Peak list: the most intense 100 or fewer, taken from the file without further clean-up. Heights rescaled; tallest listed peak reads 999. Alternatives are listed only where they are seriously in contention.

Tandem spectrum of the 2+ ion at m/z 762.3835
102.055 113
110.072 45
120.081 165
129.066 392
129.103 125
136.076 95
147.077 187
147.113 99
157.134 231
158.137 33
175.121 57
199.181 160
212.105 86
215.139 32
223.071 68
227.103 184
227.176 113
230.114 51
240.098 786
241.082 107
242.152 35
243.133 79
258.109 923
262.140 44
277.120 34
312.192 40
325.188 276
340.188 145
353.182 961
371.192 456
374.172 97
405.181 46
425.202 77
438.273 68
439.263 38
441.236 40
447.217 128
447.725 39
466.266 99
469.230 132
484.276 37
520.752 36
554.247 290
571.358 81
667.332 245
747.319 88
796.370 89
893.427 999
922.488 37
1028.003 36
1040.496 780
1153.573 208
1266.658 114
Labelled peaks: -
Putative IDs: no reliable match

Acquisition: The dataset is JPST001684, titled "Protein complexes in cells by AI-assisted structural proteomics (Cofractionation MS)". Sample origin: Bacillus subtilis subsp. subtilis str. 168. Peptides were produced with trypsin as the protease. The peptides were measured on Q Exactive.